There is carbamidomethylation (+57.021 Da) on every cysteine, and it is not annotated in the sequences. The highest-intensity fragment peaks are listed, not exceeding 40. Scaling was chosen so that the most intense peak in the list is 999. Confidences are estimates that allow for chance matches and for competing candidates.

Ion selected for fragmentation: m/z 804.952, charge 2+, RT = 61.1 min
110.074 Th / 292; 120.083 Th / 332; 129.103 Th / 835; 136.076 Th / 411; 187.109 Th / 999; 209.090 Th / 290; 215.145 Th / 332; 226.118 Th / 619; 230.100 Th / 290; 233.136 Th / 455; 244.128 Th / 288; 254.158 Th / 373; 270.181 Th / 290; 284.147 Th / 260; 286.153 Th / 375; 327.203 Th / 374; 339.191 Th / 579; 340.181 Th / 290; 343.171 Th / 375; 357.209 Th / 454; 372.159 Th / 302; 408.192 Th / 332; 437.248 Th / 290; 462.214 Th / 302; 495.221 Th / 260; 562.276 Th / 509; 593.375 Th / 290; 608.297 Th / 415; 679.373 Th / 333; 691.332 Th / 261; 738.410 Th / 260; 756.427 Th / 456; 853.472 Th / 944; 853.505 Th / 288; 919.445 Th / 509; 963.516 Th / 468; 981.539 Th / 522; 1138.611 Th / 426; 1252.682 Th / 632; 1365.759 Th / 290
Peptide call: DKLGTLQPYFSLVK 90%
Modifications: none | Calculated monoisotopic mass: 1607.8923 Da | Matched intensity: 41% | Bonds covered: 6 of 13 | Precursor neutral mass: 1607.889 Da
Interpreted peaks:
imm. F: 120.08
imm. Y: 136.08
b2-H2O: 226.12
b2: 244.13
b3-NH3: 340.18
b3: 357.21
internal PYF: 408.19
internal PYFS: 495.22
y5: 593.38
b7-H2O: 738.41
b7: 756.43
b8: 853.47
y8-H2O: 963.52
y8: 981.54
y11: 1252.68
y12: 1365.76

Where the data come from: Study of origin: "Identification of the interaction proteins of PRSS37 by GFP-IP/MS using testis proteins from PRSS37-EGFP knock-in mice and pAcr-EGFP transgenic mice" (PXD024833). In terms of species, the sample is from Mus musculus. Sample details: material: testis; genotype: PRSS37-EGFP knock-in heterozygous; extract: anti-GFP immunoprecipitation. Enzymatic digestion was performed using trypsin. MS instrument: TripleTOF 5600.